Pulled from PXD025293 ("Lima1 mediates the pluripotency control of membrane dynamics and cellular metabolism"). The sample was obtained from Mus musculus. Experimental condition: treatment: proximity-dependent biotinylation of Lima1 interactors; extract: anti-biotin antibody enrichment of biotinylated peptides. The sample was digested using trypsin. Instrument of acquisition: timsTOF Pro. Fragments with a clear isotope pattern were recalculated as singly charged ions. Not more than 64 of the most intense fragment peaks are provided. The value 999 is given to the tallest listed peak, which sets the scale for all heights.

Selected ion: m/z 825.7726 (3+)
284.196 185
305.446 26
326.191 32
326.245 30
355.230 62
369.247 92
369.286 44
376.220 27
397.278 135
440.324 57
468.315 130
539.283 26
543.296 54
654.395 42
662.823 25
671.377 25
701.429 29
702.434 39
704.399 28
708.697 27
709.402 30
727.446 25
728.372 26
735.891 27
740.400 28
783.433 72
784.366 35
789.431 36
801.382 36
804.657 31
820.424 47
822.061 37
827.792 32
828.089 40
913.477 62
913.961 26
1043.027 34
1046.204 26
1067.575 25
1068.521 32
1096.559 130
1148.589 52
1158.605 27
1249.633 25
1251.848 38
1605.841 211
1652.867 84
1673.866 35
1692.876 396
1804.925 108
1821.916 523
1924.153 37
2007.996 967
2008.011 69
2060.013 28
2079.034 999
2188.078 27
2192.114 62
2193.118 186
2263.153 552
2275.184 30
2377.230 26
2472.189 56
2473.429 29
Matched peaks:
- b(3)+, 284.196
- int LALA, 369.247
- a(4)+, 369.286
- y(3)+, 376.220
- b(4)+, 397.278
- a(5)+, 440.324
- b(5)+, 468.315
- b(6)+, 654.395
- int PFLTHL, 709.402
- b(7)+, 783.433
- y(6)+, 784.366
- y(18)++, 1096.559
- y(13)+, 1605.841
- y(14)+, 1692.876
- y(15)+, 1821.916
- y(16)+, 2007.996
- y(17)+, 2079.034
- y(18)+, 2192.114
- y(19)+, 2263.153
Peptide: VLALAWESPFLTHLIC[Carbamidomethyl]TFQTK (prob. 90%)
Calculated mass: 2474.3032 Da
Precursor mass error: -2.9 ppm
Backbone bonds with an ion: 9 of 20
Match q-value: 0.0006
Source protein: Protein kinase C delta type (Prkcd, P28867)
Residues: 398-418
Species: Mus musculus